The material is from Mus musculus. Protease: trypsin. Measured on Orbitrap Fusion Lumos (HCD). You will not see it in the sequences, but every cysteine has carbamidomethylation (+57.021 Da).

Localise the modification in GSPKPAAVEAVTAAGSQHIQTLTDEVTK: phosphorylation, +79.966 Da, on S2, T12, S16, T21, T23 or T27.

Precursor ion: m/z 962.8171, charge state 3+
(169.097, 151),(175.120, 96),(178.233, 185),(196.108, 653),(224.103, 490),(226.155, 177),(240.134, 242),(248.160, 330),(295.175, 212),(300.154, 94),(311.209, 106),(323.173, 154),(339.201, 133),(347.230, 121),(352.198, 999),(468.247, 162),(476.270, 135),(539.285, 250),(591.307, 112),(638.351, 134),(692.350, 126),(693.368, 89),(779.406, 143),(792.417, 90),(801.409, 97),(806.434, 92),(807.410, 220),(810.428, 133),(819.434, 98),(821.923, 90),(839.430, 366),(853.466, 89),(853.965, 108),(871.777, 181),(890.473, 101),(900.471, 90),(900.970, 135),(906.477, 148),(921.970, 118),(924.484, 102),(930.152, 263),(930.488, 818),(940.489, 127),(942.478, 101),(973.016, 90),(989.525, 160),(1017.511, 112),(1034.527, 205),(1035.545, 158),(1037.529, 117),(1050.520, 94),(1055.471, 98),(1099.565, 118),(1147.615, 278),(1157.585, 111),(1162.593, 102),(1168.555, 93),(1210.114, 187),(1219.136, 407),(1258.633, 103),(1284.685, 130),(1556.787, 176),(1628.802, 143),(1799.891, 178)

The modification must be on S2, not on T12, to fit y(17)^2 at 900.471, y(24)^2 at 1219.136 and y(17) at 1799.891. Looking at y(24)^2 at 1219.136, y(14) at 1556.787 and y(17) at 1799.891, the match is with S2, not with S16. Looking at y(9) at 1034.527, y(10) at 1147.615 and y(24)^2 at 1219.136, the match is with S2, not with T21. It sits on S2: GS[+79.9663]PKPAAVEAVTAAGSQHIQTLTDEVTK.

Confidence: 99%
Assignments:
mz,ion
352.198,b(4)-98
930.488,precursor-98^3 isotope
224.103,b(3)-98
1219.136,y(24)^2
248.160,y(2)
1147.615,y(10)
930.152,precursor-98^3
539.285,int PAAVEA
240.134,int PAA
1034.527,y(9)
1210.114,y(24)-18^2
1799.891,y(17)
226.155,int PK
1556.787,y(14)
468.247,int PAAVE
989.525,b(11)-98
169.097,int PA
906.477,y(8)
476.270,y(4)
900.970,y(17)^2 isotope
339.201,int PAAV
1284.685,y(11)
692.350,y(6)
347.230,y(3)
1099.565,y(21)^2
1017.511,y(9)-17
591.307,y(5)
890.473,b(10)-98
819.434,b(9)-98
300.154,int AVE
900.471,y(17)^2